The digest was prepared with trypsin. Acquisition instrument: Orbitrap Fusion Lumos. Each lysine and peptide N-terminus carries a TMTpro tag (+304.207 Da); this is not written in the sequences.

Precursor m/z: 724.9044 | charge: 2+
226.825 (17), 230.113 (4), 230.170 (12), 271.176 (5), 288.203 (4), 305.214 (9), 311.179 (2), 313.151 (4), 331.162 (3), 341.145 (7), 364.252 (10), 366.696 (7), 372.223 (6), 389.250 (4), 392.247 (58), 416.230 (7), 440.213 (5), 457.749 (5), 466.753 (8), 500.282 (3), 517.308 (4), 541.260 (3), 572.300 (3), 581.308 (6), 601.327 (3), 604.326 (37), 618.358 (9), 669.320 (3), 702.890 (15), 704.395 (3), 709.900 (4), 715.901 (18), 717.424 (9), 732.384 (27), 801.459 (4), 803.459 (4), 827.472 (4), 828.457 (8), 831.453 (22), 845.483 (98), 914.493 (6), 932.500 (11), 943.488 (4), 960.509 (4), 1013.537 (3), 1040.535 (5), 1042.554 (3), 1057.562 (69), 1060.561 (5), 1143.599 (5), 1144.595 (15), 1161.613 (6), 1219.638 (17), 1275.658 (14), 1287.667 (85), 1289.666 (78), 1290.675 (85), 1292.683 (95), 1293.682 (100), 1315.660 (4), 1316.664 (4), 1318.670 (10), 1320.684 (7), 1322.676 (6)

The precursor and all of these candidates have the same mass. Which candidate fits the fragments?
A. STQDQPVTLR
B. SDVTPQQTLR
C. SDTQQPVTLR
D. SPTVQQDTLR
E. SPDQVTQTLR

Answer: E (SPDQVTQTLR). b and y ions that find a matching peak: 7 for A, 8 for B, 6 for C, 7 for D and 15 for E.

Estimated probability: 99%
Marked peaks:
230.113 TQ internal
271.176 y2-NH3
288.203 y2
305.214 cleaved tag
313.151 TQT-H2O internal
331.162 TQT internal
341.145 PDQ internal
364.252 a1
372.223 y3-NH3
389.250 y3
392.247 b1
440.213 PDQV internal
500.282 y4-NH3
517.308 y4
541.260 PDQVT internal
601.327 y5-NH3
604.326 b3
618.358 y5
669.320 PDQVTQ internal
715.901 precursor-H2O++
717.424 y6
732.384 b4
803.459 a5
827.472 y7-H2O
828.457 y7-NH3
831.453 b5
845.483 y7
914.493 b6-H2O
932.500 b6
943.488 y8-NH3
960.509 y8
1040.535 y9-NH3
1042.554 b7-H2O
1057.562 y9
1060.561 b7
1143.599 b8-H2O
1161.613 b8